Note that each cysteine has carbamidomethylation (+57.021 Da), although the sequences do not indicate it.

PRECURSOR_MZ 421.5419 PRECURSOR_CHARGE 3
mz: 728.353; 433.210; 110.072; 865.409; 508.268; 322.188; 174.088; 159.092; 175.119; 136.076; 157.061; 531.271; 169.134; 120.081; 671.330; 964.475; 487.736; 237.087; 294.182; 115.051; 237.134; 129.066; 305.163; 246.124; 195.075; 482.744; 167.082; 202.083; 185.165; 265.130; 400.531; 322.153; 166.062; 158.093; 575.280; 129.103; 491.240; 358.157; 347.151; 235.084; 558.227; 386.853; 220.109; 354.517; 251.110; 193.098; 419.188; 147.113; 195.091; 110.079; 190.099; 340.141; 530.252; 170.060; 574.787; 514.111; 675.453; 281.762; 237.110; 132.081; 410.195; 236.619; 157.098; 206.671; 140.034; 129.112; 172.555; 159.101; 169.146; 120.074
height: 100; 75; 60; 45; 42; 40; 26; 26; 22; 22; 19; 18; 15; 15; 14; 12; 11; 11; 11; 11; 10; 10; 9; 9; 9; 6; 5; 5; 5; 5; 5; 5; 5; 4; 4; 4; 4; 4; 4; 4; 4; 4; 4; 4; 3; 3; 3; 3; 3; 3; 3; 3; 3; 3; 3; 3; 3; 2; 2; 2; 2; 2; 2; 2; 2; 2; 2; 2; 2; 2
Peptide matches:
- NSPVHGYWFR 0.99
Molecular formula: C60H79N17O14
Theoretical neutral mass: 1261.5992 Da
Mass error: +3.7 ppm
Cleavages seen: 9 of 9
Protein match: Myeloid cell surface antigen CD33 (CD33, P20138)
Position in protein: 53-62
Species: Homo sapiens
Order taken from the database: none
Explained peaks: {"175.119": "y1", "322.188": "y2", "508.268": "y3", "671.330": "y4", "728.353": "y5", "865.409": "y6", "433.210": "y6++", "964.475": "y7", "482.744": "y7++", "531.271": "y8++", "354.517": "y8+++", "574.787": "y9++", "202.083": "b2", "158.093": "y1-NH3", "305.163": "y2-NH3", "491.240": "y3-NH3", "246.124": "y3-NH3++", "174.088": "a2", "237.134": "internal VH", "110.072": "Imm-H", "120.081": "Imm-F", "129.112": "Imm-R", "136.076": "Imm-Y", "159.092": "Imm-W"}

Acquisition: Taxon: Homo sapiens. Proteins were digested with trypsin. Fragmented using HCD.